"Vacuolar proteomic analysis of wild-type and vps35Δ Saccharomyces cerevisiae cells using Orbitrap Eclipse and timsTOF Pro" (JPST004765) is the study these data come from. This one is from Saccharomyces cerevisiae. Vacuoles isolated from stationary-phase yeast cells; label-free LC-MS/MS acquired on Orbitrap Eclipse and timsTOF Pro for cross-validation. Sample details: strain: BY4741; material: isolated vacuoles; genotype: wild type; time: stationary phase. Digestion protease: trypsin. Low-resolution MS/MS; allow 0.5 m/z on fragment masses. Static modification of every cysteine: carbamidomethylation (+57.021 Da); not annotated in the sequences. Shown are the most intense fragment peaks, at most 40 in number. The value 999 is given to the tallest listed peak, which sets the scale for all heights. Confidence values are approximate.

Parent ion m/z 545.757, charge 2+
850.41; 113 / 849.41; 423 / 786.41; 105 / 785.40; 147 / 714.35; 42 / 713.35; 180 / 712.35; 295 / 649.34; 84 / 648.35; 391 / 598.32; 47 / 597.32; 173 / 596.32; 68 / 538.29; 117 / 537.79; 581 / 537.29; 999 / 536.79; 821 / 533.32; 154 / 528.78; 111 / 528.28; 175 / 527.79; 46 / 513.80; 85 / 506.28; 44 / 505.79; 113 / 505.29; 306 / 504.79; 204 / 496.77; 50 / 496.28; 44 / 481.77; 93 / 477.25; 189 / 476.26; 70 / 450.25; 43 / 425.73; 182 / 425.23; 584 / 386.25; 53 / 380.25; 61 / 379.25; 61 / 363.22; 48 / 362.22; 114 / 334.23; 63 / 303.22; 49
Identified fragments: {"y2 +QR": 303.22, "y3 +M[+15.9949]": 450.25, "y4 +F": 597.32, "y5 +D": 712.35, "y6 +H": 849.41, "y6++": 425.23, "y7++ +I": 481.77, "b3 +QIH": 379.25, "b3-NH3": 362.22, "b4-H2O": 476.26, "b4-NH3": 477.25, "prec-H2O++": 536.79, "y4 iso1": 598.32, "y6 iso1": 850.41}
Candidate: QIHDFM[+15.9949]QR, almost certain, 99%
Modifications: oxidation on M6
Formula: C46H71N15O14S
Calculated mass: 1089.5026 Da
Bonds covered: 6 of 7
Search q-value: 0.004
Protein match: Monoglyceride lipase (YJU3, P28321)
Species: Saccharomyces cerevisiae
Neutral mass: 1089.499 Da